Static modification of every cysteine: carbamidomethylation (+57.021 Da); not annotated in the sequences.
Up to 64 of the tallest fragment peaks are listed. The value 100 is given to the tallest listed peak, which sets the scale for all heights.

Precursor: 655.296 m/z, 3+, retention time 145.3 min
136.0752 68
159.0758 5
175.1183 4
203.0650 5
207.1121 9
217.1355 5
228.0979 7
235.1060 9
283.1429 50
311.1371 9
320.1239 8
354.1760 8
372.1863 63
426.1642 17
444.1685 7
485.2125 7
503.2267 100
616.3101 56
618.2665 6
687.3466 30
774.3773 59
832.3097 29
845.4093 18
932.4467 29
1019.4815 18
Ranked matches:
#1 YFDSFGDLSSASAIMGN[-17.0265]AK: moderate, 70%
#2 something unlisted: very weak, 30%
Fragment assignments:
136.0752 68 imm Y
159.0758 5 int SA
175.1183 4 unknown
203.0650 5 int DS
207.1121 9 int SF-CO
217.1355 5 unknown
228.0979 7 unknown
235.1060 9 int SF
283.1429 50 a2
311.1371 9 b2
320.1239 8 int FGD
354.1760 8 y4-H2O
372.1863 63 y4
426.1642 17 b3
444.1685 7 unknown
485.2125 7 unknown
503.2267 100 y5
616.3101 56 y6
618.2665 6 unknown
687.3466 30 y7
774.3773 59 y8
832.3097 29 b7
845.4093 18 y9
932.4467 29 y10
1019.4815 18 y11

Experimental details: Digestion protease: trypsin. Spectrometer: Q Exactive Plus.